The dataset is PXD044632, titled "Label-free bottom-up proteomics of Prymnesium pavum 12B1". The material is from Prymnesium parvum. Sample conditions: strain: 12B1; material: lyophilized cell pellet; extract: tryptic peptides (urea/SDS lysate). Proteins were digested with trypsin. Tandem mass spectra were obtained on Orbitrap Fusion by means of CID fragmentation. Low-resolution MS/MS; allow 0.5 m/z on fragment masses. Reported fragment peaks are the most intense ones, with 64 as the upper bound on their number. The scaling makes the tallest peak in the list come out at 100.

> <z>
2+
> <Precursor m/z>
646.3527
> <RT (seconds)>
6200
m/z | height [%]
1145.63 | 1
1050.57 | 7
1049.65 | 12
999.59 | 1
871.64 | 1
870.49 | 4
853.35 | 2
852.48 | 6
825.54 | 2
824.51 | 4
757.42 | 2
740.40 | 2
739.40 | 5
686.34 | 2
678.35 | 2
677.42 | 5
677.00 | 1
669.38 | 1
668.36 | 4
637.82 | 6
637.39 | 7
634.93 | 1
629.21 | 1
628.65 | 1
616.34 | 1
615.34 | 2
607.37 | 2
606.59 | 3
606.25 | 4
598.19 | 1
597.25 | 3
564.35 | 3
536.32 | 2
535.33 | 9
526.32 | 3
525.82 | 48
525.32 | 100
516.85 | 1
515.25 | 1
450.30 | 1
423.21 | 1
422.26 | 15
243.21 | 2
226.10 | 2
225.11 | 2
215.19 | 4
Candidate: EIPQFAAIFQK [0.99]
Mods: none | Monoisotopic mass: 1290.6972 Da | Precursor error: -4.9 ppm | Backbone bonds with an ion: 6 of 10 | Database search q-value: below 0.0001 | Species: Prymnesium parvum | Stretches of unproven order: E1-I2, P3-Q4, F9-K11
Ion assignments:
422.26 → y3 +FQK
535.33 → y4 +I
606.25 → y5 +A
677.42 → y6 +A
824.51 → y7 +F
1049.65 → y9 +PQ
525.32 → y9 2+
243.21 → b2 +EI
615.34 → b5 +PQF
686.34 → b6 +A
757.42 → b7 +A
870.49 → b8 +I
226.10 → b2-NH3
450.30 → b4-H2O
597.25 → b5-H2O
668.36 → b6-H2O
739.40 → b7-H2O
852.48 → b8-H2O
999.59 → b9-H2O
215.19 → a2
637.39 → precursor-H2O 2+
423.21 → y3 iso1
536.32 → y4 iso1
598.19 → b5-H2O iso1
678.35 → y6 iso1
825.54 → y7 iso1
853.35 → b8-H2O iso1
871.64 → b8 iso1
1050.57 → y9 iso1